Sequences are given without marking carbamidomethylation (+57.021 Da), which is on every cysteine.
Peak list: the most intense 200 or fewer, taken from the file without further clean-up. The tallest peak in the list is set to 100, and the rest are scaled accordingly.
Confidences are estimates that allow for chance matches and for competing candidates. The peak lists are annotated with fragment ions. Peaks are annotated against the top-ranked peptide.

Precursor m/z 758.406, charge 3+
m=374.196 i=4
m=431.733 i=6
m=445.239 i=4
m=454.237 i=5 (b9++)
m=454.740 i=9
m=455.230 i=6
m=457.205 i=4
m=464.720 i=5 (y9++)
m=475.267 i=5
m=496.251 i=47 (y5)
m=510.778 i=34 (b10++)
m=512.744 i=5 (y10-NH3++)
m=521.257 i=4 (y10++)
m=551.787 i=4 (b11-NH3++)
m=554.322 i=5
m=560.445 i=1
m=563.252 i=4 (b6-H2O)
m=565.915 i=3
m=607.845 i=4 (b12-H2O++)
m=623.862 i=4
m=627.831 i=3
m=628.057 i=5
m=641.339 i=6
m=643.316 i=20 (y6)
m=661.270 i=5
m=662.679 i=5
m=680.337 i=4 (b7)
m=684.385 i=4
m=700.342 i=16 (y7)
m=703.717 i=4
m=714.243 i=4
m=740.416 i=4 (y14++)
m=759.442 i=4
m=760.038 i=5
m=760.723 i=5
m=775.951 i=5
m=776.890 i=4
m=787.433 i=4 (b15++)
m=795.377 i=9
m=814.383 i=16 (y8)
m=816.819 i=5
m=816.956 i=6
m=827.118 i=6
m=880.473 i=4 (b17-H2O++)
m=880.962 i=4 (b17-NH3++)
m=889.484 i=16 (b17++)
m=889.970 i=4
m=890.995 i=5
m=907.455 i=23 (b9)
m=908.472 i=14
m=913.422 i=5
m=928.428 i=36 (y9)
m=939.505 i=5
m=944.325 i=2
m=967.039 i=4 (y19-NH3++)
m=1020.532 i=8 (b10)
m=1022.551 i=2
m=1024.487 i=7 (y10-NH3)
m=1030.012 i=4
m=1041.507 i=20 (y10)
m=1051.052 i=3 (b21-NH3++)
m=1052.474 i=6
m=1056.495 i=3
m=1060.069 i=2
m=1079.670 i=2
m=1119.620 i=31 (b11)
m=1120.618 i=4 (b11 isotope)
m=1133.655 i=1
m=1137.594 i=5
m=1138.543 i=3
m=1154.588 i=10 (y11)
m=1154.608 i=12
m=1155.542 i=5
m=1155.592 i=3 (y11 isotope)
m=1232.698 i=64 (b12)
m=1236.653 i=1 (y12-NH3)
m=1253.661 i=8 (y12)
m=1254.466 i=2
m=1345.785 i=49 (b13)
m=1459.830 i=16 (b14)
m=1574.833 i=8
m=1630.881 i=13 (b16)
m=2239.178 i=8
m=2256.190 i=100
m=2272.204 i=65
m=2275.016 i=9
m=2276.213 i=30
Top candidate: EHGGSIVNIIVLLNNGFPTAAH
Confidence: firm
Other candidates: none close
Chemical formula: C102H161N29O30 | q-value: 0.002 | Protein: Peroxisomal trans-2-enoyl-CoA reductase (Pecr, Q99MZ7) | Protein positions: 149-170 | Protein's organism: Mus musculus | Residues whose order the peaks leave open: E1-V7, P18-H22

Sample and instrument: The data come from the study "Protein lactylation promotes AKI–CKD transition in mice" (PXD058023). The sample is from Mus musculus. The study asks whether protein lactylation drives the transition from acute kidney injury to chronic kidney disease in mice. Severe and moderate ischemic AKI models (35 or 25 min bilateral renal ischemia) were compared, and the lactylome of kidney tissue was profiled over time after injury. Sample details: material: kidney. Proteins were cut into peptides with trypsin. Run on timsTOF Pro. Charge deconvolution was applied to those fragments whose charge was readable.